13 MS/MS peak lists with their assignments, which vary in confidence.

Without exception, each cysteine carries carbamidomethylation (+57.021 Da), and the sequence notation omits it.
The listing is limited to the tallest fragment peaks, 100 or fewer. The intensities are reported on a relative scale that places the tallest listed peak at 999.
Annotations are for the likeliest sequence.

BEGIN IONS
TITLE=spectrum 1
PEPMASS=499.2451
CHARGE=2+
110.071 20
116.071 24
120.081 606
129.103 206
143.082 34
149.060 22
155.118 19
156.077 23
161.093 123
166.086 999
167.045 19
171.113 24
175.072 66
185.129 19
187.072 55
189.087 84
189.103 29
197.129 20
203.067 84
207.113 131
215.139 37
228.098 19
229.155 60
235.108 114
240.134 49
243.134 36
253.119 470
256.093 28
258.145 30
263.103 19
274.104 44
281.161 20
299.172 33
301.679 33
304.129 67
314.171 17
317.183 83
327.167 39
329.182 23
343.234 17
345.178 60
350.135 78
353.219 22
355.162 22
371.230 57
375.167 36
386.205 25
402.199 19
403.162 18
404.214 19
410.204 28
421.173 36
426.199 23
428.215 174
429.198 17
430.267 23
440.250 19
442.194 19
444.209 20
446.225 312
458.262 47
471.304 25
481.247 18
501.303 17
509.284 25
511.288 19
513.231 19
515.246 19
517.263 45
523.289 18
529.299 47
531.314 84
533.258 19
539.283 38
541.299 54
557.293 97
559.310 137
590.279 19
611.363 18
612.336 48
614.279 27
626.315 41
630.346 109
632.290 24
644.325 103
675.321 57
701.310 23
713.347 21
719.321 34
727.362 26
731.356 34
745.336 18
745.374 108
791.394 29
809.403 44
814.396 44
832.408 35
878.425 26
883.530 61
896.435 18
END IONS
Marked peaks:
166.086: y(1)
253.119: y(2)
809.403: y(7)
896.435: y(8)
189.087: b(2)
317.183: b(3)
446.225: b(4)
559.310: b(5)
630.346: b(6)
745.374: b(7)
832.408: b(8)
235.108: y(2)-H2O
350.135: y(3)-H2O
421.173: y(4)-H2O
791.394: y(7)-H2O
878.425: y(8)-H2O
299.172: b(3)-H2O
428.215: b(4)-H2O
429.198: b(4)-NH3
541.299: b(5)-H2O
612.336: b(6)-H2O
727.362: b(7)-H2O
814.396: b(8)-H2O
161.093: a(2)
531.314: a(5)
175.072: int DS-CO
185.129: int IA
187.072: int AD
203.067: int DS
215.139: int EI-CO
240.134: int KE-H2O
243.134: int EI
256.093: int ADS-H2O
258.145: int KE
274.104: int ADS
314.171: int EIA
327.167: int SKE-H2O
345.178: int SKE
353.219: int KEI-H2O
371.230: int KEI
458.262: int SKEI
120.081: imm(F)
Potential peptides:
1. TSKEIADSF | very strong
PTMs: none
Chemical formula: C43H68N10O17
Precursor mass error: -0.7 ppm
Matched intensity: 70%

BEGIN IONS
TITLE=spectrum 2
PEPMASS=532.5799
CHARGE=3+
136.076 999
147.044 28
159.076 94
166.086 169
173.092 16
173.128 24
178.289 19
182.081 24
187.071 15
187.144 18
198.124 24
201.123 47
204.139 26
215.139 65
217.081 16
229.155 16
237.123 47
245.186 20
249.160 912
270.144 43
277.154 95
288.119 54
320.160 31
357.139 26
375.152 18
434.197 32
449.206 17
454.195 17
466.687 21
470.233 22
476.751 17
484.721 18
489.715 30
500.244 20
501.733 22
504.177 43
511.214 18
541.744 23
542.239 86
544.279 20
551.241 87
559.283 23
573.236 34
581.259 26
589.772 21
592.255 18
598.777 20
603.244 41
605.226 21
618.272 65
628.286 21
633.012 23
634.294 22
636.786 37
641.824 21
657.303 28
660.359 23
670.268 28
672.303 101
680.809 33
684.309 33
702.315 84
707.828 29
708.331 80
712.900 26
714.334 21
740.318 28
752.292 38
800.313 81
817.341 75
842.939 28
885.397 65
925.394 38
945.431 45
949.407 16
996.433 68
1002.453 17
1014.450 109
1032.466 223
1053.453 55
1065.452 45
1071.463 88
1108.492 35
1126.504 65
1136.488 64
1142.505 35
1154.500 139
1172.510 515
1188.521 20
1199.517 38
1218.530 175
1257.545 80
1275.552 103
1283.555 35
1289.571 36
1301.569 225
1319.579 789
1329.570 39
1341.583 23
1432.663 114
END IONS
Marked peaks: none made
Potential peptides: unknown

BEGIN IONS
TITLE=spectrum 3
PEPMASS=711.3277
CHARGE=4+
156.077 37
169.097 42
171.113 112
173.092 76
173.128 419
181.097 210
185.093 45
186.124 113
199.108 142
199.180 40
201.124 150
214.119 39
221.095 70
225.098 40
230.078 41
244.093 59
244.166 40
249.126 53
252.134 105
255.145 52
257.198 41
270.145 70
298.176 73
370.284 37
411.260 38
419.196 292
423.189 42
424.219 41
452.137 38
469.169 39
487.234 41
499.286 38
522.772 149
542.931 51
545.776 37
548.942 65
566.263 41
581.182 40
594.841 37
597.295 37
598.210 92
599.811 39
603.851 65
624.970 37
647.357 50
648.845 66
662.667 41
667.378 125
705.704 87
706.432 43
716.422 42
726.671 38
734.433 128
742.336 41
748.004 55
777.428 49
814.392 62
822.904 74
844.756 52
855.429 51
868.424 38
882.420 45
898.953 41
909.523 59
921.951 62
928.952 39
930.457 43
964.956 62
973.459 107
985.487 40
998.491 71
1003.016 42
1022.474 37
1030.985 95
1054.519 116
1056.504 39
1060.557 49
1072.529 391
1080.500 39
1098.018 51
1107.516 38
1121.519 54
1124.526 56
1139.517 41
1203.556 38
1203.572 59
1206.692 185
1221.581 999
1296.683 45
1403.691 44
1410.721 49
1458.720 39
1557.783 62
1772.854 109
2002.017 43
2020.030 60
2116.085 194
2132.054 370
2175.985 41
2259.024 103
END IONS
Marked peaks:
221.095: y(2)
419.196: y(4)
566.263: y(5)
734.433: b(7)
1060.557: b(10)
1296.683: b(12)
648.845: b(12) 2+
1410.721: b(13)
1557.783: b(14)
822.904: b(15) 2+
548.942: b(15) 3+
1772.854: b(16)
930.457: b(17) 2+
1030.985: b(19) 2+
2175.985: b(20)
255.145: b(3)-H2O
716.422: b(7)-H2O
814.392: b(15)-NH3 2+
964.956: b(18)-H2O 2+
1022.474: b(19)-NH3 2+
2259.024: b(21)-H2O
1203.556: b(22)-H2O 2+
Potential peptides:
1. GSKKPVHPNDHVNM(+15.99)SQSSNDTFPTAM | very strong
PTMs: oxidation on M14
Chemical formula: C118H184N36O42S2
Precursor mass error: +0.2 ppm
Matched intensity: 19%

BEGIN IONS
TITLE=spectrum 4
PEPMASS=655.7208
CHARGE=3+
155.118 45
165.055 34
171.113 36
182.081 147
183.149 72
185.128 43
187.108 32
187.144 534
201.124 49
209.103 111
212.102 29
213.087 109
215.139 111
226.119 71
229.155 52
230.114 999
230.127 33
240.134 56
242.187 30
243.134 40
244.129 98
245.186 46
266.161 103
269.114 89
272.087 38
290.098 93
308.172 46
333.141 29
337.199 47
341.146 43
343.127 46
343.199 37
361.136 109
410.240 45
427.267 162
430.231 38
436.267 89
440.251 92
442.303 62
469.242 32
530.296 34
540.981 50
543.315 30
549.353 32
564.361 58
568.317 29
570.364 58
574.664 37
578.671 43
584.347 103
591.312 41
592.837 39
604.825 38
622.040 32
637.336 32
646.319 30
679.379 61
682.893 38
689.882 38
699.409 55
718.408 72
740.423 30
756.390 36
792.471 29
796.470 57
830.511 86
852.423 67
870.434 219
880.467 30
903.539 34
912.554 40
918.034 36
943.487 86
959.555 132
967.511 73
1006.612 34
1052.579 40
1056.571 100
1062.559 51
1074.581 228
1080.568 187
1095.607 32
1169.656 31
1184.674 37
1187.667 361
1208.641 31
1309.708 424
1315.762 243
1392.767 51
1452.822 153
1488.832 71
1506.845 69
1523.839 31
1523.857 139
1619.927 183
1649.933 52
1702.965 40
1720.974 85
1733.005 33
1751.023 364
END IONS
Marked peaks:
245.186: y(2)
830.511: y(7)
959.555: y(8)
1074.581: y(9)
1187.667: y(10)
1315.762: y(11)
1452.822: y(12)
1523.857: y(13)
1751.023: y(15)
584.347: y(15) 3+
622.040: y(16) 3+
215.139: b(2)
442.303: b(4)
1006.612: b(9)
1649.933: b(14)
1720.974: b(15)
1056.571: y(9)-H2O
1169.656: y(10)-H2O
1733.005: y(15)-H2O
1702.965: b(15)-H2O
187.144: a(2)
308.172: int VAH
337.199: int AHK
436.267: int KVAH
Potential peptides:
1. TIKVAHKIDETREKALL | very strong
PTMs: none
Chemical formula: C87H153N25O26
Precursor mass error: -0.7 ppm
Matched intensity: 35%

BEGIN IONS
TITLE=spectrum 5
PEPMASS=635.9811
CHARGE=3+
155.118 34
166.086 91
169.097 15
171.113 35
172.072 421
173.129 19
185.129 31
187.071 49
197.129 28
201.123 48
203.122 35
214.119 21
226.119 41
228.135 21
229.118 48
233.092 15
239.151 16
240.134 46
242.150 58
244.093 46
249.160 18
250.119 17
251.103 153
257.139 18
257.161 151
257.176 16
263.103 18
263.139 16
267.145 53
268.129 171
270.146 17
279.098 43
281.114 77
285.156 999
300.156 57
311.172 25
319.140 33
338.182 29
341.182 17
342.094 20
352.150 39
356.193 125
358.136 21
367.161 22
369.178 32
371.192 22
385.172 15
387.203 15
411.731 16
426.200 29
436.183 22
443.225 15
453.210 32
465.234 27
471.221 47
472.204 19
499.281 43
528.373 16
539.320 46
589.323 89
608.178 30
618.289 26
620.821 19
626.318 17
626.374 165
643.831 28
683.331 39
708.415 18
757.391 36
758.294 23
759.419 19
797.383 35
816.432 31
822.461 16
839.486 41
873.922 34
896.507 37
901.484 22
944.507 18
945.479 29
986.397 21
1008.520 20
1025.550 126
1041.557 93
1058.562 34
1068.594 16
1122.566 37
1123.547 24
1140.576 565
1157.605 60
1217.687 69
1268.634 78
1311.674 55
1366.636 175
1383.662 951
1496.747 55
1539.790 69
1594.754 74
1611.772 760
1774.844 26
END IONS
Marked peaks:
626.374: b(5)
839.486: b(7)
896.507: b(8)
1025.550: b(9)
1140.576: b(10)
1268.634: b(11)
1383.662: b(12)
1496.747: b(13)
1611.772: b(14)
1774.844: b(15)
708.415: b(6)-NH3
822.461: b(7)-NH3
411.731: b(7)-NH3 2+
1008.520: b(9)-NH3
1122.566: b(10)-H2O
1123.547: b(10)-NH3
1366.636: b(12)-NH3
683.331: b(12)-H2O 2+
1594.754: b(14)-NH3
797.383: b(14)-H2O 2+
172.072: int NG
187.071: int GE
201.123: int DI-CO
214.119: int VN
229.118: int DI
244.093: int DQ
251.103: int DY-CO
279.098: int DY
472.204: int DQDI
Potential peptides:
1. RRVVDVNGEDQDIDYL | very strong
PTMs: none
Chemical formula: C80H128N24O30
Precursor mass error: -0.7 ppm
Matched intensity: 53%

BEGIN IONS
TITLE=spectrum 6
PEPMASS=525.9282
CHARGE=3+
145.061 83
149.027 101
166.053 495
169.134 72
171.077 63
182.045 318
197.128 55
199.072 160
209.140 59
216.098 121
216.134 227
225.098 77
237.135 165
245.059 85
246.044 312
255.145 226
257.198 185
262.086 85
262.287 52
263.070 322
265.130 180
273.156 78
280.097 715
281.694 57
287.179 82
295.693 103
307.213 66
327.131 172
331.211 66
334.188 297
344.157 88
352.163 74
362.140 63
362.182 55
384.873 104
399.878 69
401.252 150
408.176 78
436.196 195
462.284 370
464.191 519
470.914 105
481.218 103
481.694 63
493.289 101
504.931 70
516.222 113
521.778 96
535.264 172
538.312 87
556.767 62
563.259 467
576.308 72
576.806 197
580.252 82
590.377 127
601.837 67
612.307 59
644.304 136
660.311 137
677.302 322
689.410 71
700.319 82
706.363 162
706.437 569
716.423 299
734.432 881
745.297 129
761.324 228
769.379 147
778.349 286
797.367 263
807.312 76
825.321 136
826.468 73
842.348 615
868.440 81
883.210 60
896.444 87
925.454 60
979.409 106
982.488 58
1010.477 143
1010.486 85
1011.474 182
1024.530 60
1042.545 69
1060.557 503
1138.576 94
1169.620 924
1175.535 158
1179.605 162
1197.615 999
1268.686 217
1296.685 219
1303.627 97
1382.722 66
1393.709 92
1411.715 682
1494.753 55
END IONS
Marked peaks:
166.053: y(1)
280.097: y(2)
516.222: y(4)
745.297: y(6)
842.348: y(7)
979.409: y(8)
1175.535: y(10)
1303.627: y(11)
145.061: b(2)
273.156: b(3)
401.252: b(4)
734.432: b(7)
1060.557: b(10)
1197.615: b(11)
1296.685: b(12)
216.098: y(2)-CH4SO
262.086: y(2)-H2O
263.070: y(2)-NH3
362.140: y(3)-NH3
778.349: y(7)-CH4SO
825.321: y(7)-NH3
481.694: y(8)-NH3 2+
255.145: b(3)-H2O
716.423: b(7)-H2O
1042.545: b(10)-H2O
521.778: b(10)-H2O 2+
1179.605: b(11)-H2O
1393.709: b(13)-NH3
706.437: a(7)
1169.620: a(11)
1268.686: a(12)
327.131: int PND
334.188: int PVH
352.163: int DHV
462.284: int KPVH
464.191: int HPND
563.259: int PNDHV
660.311: int PVHPND
677.302: int PNDHVN
Potential peptides:
1. GSKKPVHPNDHVNM(+15.99) | very strong
PTMs: oxidation on M14
Chemical formula: C66H106N22O21S
Precursor mass error: +0.3 ppm
Matched intensity: 61%

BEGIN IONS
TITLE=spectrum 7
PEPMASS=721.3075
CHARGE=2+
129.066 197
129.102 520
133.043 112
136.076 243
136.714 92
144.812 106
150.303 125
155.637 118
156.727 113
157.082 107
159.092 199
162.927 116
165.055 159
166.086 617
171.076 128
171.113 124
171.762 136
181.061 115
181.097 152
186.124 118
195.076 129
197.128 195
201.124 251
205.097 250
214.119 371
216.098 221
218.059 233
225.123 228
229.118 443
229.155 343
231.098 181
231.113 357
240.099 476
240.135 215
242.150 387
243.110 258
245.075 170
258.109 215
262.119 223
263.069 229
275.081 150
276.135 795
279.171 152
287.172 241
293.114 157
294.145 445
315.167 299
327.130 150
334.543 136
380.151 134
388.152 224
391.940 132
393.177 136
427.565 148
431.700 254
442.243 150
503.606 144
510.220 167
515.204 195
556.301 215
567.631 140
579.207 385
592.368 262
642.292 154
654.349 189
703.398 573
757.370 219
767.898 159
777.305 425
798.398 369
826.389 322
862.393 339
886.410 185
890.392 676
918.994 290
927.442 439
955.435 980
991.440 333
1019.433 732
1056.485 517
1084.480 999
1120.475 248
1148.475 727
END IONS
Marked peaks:
166.086: y(1)
294.145: y(2)
263.069: b(2)
579.207: b(4)
777.305: b(6)
890.392: b(7)
1019.433: b(8)
510.220: b(8) 2+
1148.475: b(9)
276.135: y(2)-H2O
515.204: b(4)-CH4SO
380.151: b(6)-H2O 2+
826.389: b(7)-CH4SO
955.435: b(8)-CH4SO
1084.480: b(9)-CH4SO
862.393: a(7)
991.440: a(8)
1120.475: a(9)
133.043: imm(C(cam))
Potential peptides:
1. DM(+15.99)CRPTLEEQF | very strong
PTMs: oxidation on M2
Chemical formula: C59H92N16O22S2
Precursor mass error: -0.6 ppm
Matched intensity: 38%

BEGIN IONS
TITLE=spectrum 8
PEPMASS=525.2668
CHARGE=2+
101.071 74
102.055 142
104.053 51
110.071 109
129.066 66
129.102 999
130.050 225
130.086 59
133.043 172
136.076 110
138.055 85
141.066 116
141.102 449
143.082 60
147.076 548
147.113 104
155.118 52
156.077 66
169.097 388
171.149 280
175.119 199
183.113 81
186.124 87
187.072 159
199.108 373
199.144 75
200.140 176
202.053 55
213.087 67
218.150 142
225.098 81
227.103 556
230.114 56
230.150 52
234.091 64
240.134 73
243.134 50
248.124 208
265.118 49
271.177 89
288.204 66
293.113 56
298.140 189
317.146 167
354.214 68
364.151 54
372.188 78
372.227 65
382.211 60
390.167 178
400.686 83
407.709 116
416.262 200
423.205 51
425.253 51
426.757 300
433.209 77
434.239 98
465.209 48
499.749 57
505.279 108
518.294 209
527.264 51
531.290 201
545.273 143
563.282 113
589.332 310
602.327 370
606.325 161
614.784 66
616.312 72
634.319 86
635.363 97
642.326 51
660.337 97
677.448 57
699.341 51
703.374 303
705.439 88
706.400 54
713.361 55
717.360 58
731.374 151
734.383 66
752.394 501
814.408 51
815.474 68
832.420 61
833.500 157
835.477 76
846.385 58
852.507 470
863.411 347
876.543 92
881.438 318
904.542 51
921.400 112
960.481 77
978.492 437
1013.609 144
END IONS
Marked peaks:
147.076: y(1)
248.124: y(2)
518.294: y(5)
589.332: y(6)
752.394: y(7)
881.438: y(8)
978.492: y(9)
169.097: b(2)
298.140: b(3)
660.337: b(6)
731.374: b(7)
129.066: y(1)-H2O
130.050: y(1)-NH3
230.114: y(2)-H2O
372.188: y(4)-H2O
734.383: y(7)-H2O
960.481: y(9)-H2O
642.326: b(6)-H2O
713.361: b(7)-H2O
141.102: a(2)
703.374: a(7)
271.177: int AKA
364.151: int EYA
372.227: int KAAT
390.167: int PEY
434.239: int YAKA
101.071: imm(Q)
102.055: imm(E)
136.076: imm(Y)
Potential peptides:
1. APEYAKAATQ | very strong
PTMs: none
Chemical formula: C46H72N12O16
Precursor mass error: +0.1 ppm
Matched intensity: 37%

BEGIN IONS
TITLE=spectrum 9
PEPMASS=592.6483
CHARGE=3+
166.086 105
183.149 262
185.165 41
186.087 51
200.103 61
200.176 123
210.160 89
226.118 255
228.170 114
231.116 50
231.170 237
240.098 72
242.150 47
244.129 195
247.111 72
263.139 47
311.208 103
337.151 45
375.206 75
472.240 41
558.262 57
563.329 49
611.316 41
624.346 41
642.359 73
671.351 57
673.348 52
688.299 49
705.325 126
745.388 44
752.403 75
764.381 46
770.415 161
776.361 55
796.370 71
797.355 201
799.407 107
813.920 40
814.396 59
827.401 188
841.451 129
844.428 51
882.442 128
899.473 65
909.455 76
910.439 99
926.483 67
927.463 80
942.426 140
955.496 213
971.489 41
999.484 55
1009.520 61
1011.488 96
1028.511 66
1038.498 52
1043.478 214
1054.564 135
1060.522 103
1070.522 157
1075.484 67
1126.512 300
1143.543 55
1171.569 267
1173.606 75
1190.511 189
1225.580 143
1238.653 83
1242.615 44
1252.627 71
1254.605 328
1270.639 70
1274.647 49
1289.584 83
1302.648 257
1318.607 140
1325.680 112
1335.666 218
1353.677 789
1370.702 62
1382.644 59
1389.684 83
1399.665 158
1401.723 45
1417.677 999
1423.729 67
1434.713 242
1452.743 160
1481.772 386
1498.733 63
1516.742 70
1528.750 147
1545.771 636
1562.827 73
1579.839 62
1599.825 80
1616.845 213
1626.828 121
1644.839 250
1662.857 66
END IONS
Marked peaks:
231.170: y(2)
1401.723: y(12)
228.170: b(2)
375.206: b(3)
705.325: b(6)
776.361: b(7)
1060.522: b(9)
1173.606: b(10)
1302.648: b(11)
1417.677: b(12)
1545.771: b(13)
1644.839: b(14)
210.160: b(2)-H2O
311.208: b(3)-CH4SO
688.299: b(6)-NH3
1238.653: b(11)-CH4SO
1353.677: b(12)-CH4SO
1399.665: b(12)-H2O
1481.772: b(13)-CH4SO
1528.750: b(13)-NH3
764.381: b(13)-H2O 2+
1626.828: b(14)-H2O
813.920: b(14)-H2O 2+
200.176: a(2)
1274.647: a(11)
1389.684: a(12)
1616.845: a(14)
472.240: int EDKV
Potential peptides:
1. KVM(+15.99)TDNAQRLEDKVL | very strong
PTMs: oxidation on M3
Chemical formula: C74H130N22O26S
Precursor mass error: -0.9 ppm
Matched intensity: 42%

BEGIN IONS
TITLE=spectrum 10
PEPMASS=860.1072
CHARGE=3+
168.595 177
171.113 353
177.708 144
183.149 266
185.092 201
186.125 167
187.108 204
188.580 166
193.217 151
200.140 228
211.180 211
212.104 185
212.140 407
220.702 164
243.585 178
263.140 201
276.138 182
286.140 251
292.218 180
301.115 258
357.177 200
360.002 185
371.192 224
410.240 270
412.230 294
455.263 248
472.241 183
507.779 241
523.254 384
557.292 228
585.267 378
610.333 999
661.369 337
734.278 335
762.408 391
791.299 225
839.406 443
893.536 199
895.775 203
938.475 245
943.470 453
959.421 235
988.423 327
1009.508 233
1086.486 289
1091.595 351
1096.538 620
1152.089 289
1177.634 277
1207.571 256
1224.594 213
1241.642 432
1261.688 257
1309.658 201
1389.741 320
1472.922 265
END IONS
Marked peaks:
412.230: y(4)
610.333: y(6)
839.406: y(8)
938.475: y(9)
1009.508: y(10)
1096.538: y(11)
1224.594: y(12)
1152.089: y(23) 2+
276.138: b(2)
943.470: b(8)
472.241: b(8) 2+
557.292: b(10) 2+
1241.642: b(12)
1207.571: y(12)-NH3
212.140: b(2)-CH4SO
1177.634: b(12)-CH4SO
286.140: int DVA
357.177: int DVAA
371.192: int VGDV
455.263: int PTAKG
Potential peptides:
1. KM(+15.99)PIWVGDVAAGIQSAVNDPTAKGH | strong
PTMs: oxidation on M2
Chemical formula: C113H180N32O35S
Precursor mass error: -0.5 ppm
Matched intensity: 43%

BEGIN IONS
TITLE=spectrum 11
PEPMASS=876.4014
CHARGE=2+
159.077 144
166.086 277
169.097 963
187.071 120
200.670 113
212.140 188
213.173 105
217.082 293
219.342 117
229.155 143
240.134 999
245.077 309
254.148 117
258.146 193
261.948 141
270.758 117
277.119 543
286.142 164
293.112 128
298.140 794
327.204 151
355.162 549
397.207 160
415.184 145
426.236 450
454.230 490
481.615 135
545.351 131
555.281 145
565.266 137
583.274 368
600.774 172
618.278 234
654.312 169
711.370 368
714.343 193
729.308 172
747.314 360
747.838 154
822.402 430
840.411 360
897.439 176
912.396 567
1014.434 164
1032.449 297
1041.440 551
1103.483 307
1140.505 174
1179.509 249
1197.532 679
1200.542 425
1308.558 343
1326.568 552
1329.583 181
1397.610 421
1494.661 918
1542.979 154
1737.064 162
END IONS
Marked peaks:
166.086: y(1)
912.396: y(8)
1041.440: y(9)
1140.505: y(10)
1197.532: y(11)
1326.568: y(12)
1397.610: y(13)
1494.661: y(14)
747.838: y(14) 2+
159.077: b(2)
258.146: b(3)
426.236: b(5)
555.281: b(6)
711.370: b(8)
840.411: b(9)
277.119: y(2)-H2O
1179.509: y(11)-H2O
1308.558: y(12)-H2O
240.134: b(3)-H2O
822.402: b(9)-H2O
169.097: int PA
187.071: int EG
217.082: int TD
245.077: int DE
286.142: int EGV
298.140: int PAE
355.162: int PAEG
397.207: int VPAE
415.184: int EGVE
454.230: int PAEGV
583.274: int PAEGVE
Potential peptides:
1. GTVPAEGVEKEGSTDEF | very strong
PTMs: none
Chemical formula: C74H114N18O31
Precursor mass error: -0.9 ppm
Matched intensity: 72%

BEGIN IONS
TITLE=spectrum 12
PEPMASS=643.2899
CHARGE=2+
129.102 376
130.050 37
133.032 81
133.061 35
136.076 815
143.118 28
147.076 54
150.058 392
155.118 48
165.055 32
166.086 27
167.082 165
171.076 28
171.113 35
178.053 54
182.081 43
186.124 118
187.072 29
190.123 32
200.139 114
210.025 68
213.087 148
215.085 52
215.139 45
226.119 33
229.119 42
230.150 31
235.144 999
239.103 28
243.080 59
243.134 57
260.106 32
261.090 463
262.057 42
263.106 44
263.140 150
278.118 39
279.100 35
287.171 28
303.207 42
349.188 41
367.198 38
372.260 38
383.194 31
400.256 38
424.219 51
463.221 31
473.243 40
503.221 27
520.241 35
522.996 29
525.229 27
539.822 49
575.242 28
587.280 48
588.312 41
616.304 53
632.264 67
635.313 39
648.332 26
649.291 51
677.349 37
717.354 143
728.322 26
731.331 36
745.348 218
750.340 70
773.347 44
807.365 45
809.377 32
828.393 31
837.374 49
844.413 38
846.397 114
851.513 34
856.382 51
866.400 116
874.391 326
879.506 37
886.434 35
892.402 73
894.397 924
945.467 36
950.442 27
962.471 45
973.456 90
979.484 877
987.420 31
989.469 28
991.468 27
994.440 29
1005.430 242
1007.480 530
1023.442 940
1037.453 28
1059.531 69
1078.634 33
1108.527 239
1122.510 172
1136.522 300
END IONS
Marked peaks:
150.058: y(1)
279.100: y(2)
807.365: y(7)
1023.442: y(9)
1122.510: y(10)
263.140: b(2)
635.313: b(5)
750.340: b(6)
837.374: b(7)
894.397: b(8)
1007.480: b(9)
1136.522: b(10)
261.090: y(2)-H2O
1005.430: y(9)-H2O
503.221: y(9)-H2O 2+
989.469: b(9)-H2O
235.144: a(2)
809.377: a(7)
866.400: a(8)
979.484: a(9)
1108.527: a(10)
143.118: int GL-CO
171.113: int GL
215.139: int LE-CO
229.119: int VE
243.134: int LE
136.076: imm(Y)
Potential peptides:
1. YVESRDSGLEM | very strong
PTMs: none
Chemical formula: C53H84N14O21S
Precursor mass error: -0.3 ppm
Matched intensity: 64%

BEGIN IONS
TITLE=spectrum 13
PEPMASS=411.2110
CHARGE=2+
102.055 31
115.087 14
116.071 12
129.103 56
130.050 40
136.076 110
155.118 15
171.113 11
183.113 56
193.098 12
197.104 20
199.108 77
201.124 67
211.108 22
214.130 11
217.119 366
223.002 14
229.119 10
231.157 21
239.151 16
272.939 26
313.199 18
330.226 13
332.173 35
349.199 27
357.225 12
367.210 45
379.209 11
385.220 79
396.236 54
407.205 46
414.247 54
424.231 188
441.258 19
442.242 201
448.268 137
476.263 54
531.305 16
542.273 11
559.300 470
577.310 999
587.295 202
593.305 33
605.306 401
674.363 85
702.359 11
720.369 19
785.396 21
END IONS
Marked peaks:
217.119: y(2)
593.305: y(5)
229.119: b(2)
385.220: b(3)
442.242: b(4)
605.306: b(5)
702.359: b(6)
199.108: y(2)-H2O
674.363: y(6)-H2O
211.108: b(2)-H2O
367.210: b(3)-H2O
424.231: b(4)-H2O
587.295: b(5)-H2O
102.055: a(1)
201.124: a(2)
357.225: a(3)
414.247: a(4)
577.310: a(5)
214.130: int RG
313.199: int VRG
476.263: int VRGY
136.076: imm(Y)
Potential peptides:
1. EVRGYPT | very strong
PTMs: none
Chemical formula: C36H56N10O12
Precursor mass error: -0.6 ppm
Matched intensity: 72%

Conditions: Species sampled: Caenorhabditis elegans. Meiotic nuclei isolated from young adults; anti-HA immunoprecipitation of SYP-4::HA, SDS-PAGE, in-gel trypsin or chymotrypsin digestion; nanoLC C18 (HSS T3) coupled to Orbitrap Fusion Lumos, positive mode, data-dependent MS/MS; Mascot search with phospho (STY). Enzyme: chymotrypsin.